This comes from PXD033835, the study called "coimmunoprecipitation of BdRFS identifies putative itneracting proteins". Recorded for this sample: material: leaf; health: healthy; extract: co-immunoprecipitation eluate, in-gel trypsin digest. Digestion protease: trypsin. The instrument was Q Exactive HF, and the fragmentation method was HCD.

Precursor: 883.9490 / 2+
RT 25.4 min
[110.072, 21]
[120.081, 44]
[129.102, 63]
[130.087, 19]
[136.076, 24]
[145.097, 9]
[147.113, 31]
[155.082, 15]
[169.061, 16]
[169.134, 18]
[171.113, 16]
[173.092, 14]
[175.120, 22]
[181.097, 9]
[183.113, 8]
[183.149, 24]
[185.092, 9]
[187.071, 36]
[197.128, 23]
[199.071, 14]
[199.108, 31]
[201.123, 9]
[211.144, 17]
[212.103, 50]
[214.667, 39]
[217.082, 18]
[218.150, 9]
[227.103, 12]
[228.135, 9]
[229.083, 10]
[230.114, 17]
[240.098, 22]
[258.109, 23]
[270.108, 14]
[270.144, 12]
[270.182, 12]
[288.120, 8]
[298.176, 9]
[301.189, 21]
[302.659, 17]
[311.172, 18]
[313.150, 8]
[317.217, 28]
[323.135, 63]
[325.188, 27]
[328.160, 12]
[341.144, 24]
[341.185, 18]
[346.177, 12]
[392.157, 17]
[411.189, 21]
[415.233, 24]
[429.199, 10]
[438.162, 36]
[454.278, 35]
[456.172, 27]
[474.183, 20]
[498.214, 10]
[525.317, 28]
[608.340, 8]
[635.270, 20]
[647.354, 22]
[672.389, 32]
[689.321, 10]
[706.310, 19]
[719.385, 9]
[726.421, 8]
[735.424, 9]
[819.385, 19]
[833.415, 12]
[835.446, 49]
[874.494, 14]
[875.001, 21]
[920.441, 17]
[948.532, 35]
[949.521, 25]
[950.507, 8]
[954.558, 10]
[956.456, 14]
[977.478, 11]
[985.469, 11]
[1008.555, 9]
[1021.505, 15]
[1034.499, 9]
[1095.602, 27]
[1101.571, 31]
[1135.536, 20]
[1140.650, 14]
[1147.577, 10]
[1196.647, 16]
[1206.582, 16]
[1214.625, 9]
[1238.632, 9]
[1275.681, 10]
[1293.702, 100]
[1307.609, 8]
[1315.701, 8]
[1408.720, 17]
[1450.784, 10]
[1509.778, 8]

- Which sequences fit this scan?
  - EGATDPTFLYFAHGLK, 0.90

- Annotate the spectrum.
  immonium H (110.07), immonium F (120.08), y1-H2O (129.10), y1-NH3 (130.09), immonium Y (136.08), y1 (147.11), b2-H2O (169.06), b2 (187.07), a3 (230.11), b3-H2O (240.10), b3 (258.11), ATD-H2O internal (270.11), ATD internal (288.12), y3 (317.22), b4-H2O (341.14), PTF internal (346.18), y4 (454.28), b5-H2O (456.17), b5 (474.18), y5 (525.32), y11++ (647.35), y6 (672.39), y7 (835.45), y8 (948.53), y9 (1095.60), y10 (1196.65), y11-H2O (1275.68), y11 (1293.70), y12 (1408.72), y13 (1509.78)